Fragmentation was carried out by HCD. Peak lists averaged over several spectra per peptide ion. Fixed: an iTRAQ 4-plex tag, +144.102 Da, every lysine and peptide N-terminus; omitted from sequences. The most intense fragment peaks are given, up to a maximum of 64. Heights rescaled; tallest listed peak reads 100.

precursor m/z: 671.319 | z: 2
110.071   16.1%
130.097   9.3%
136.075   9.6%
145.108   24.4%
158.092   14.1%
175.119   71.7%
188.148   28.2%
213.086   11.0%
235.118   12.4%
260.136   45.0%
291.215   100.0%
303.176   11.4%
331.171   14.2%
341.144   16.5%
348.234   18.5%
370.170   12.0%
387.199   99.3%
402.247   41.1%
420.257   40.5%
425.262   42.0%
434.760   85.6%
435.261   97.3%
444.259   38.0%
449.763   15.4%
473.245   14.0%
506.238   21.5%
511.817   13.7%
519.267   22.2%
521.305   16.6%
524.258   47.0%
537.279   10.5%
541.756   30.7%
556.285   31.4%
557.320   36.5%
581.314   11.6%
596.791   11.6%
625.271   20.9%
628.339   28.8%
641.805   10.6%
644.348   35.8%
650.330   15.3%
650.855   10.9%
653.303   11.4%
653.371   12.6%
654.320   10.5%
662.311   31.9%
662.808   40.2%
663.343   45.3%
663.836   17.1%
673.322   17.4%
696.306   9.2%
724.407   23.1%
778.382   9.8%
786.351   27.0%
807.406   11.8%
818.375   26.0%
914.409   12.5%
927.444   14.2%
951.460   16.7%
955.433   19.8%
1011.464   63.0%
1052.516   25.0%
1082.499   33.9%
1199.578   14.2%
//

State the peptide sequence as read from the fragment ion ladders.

Precursor neutral mass is 1340.623 Da (m/z 671.319, charge state 2+).

Series: y; read from: C-terminus; start: water plus a proton (19.018):
y1 175.119: +156.101 = R
y3 387.199: +212.080 = possibly D + P (order not shown)
y4 524.258: +137.059 = H
y6 786.351: +262.093 = possibly D + F, or M + M (order not shown)
y7 914.409: +128.058 = Q
y8 1011.464: +97.055 = P
y9 1082.499: +71.035 = A
Last y -> MH+ (whole peptide): 259.13 = D with the terminal +144.10

b series, N-terminal residue first, counted from a proton (1.007):
b1 260.136: +259.129 = D with the terminal +144.10
b2 331.171: +71.035 = A
b4 556.285: +225.114 = possibly P + Q (order not shown)
b6 818.375: +262.090 = possibly D + F, or M + M (order not shown)
b7 955.433: +137.058 = H
Mass difference, last b ion to MH+ minus H2O: 368.19 = an unread stretch

Reading, N- to C-terminus: DAPQ<262.090>H<212.080>R (unresolved stretches are given as masses).

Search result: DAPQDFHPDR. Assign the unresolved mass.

262.090: DF, 262.095 by calculation
212.080: PD, 212.080 by calculation
Total: 1340.623 Da calculated, 1340.623 Da from the precursor.

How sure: high
Ions assigned: 175.12: y1, 387.20: y3, 524.26: y4, 786.35: y6, 914.41: y7, 1011.46: y8, 506.24: y8(2+), 1082.50: y9, 541.76: y9(2+), 260.14: b1, 331.17: b2, 556.29: b4, 818.38: b6, 955.43: b7, 158.09: y1-NH3, 370.17: y3-NH3, 653.30: b5-H2O, 303.18: a2, 927.44: a7, 662.31: p-H2O(2+), 662.81: p-NH3(2+), 213.09: internal PD, 235.12: internal HP, 341.14: internal PQD, 625.27: internal PQDFH, 110.07: H immonium, 145.11: intact tag